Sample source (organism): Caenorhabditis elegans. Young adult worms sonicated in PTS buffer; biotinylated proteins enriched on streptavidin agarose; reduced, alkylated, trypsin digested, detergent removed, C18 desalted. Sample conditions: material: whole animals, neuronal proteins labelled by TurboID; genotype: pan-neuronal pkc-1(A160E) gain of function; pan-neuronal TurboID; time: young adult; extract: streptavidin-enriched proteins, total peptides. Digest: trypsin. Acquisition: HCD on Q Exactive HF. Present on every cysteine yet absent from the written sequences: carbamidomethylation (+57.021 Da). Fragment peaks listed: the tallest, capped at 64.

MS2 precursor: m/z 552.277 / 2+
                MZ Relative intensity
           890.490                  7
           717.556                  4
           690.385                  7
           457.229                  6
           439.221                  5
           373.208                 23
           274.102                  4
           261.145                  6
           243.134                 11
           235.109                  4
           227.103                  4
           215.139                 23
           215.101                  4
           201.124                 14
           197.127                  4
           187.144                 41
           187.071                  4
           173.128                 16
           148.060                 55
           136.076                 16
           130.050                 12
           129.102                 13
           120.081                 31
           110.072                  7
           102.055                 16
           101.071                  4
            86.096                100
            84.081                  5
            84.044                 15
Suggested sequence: EIVDIGESLE
Reliability: probable, 90%
Mods: none | Molecular formula: C47H78N10O20 | Calculated monoisotopic mass: 1102.5394 Da | Matched intensity: 63% | From protein: Glutamate decarboxylase 1 (unc-25, G5EDB7) | Protein's organism: Caenorhabditis elegans | Precursor neutral mass: 1102.539 Da
Peak assignments: 148.060: y1+, 261.145: y2+, 243.134: b2+, 457.229: b4+, 130.050: y1-H2O+, 439.221: b4-H2O+, 102.055: a1+, 215.139: a2+, 173.128: internal SL-CO, 187.071: internal GE, 201.124: internal SL, 215.101: internal VD, 274.102: internal GES, 84.044: immonium E-H2O, 86.096: immonium L/I